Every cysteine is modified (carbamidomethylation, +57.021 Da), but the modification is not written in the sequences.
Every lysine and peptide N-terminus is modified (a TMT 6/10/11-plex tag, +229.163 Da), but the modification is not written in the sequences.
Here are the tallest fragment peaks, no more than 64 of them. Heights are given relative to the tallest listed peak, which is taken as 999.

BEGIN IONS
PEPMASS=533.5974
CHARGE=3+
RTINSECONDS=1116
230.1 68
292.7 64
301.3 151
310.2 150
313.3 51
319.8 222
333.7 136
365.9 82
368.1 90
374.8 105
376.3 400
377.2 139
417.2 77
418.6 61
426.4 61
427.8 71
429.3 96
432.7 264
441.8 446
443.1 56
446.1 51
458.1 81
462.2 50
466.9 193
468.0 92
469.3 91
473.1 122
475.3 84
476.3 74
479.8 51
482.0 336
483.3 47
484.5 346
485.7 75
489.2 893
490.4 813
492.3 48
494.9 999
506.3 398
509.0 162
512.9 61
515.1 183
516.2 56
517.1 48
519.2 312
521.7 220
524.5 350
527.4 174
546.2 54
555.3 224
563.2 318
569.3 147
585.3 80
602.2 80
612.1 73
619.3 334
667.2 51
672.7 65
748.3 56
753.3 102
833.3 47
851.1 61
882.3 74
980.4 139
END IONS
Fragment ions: 376.3 = y1; 490.4 = y2; 619.3 = y3; 310.2 = y3(2+); 748.3 = y4; 374.8 = y4(2+); 466.9 = y6(2+); 301.3 = b1; 429.3 = b2; 667.2 = b4; 426.4 = b6(2+); 980.4 = b7; 555.3 = b8(2+); 483.3 = b3-17; 569.3 = b4-98; 333.7 = b5-98(2+); 417.2 = b6-18(2+); 441.8 = b7-98(2+); 482.0 = b7-18(2+); 506.3 = b8-98(2+); 563.2 = b9-98(2+)
Likeliest peptide: AQAS(+79.97)PSEENK - confident, 99%
Modified residues: phosphorylation on S4
Elemental formula: C58[13C]8H110N15[15N]2O26P
Calculated monoisotopic mass: 1597.7755 Da
Precursor mass error: -3.2 ppm
Bonds covered: 7 of 9
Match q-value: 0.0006
Source protein: OTU domain-containing protein 3 (OTUD3, Q5T2D3)
Residues: 323-332
Measured neutral mass: 1597.770 Da

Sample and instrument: This sample is of Homo sapiens origin. Sample details: strain: HEK293T; material: cells; extract: phosphopeptide enrichment (Fe-NTA); fraction: 1. Enzymatic digestion was performed using trypsin. Fragment spectra were generated by CID and measured on Orbitrap Fusion Lumos. Low-resolution MS/MS; allow 0.5 m/z on fragment masses.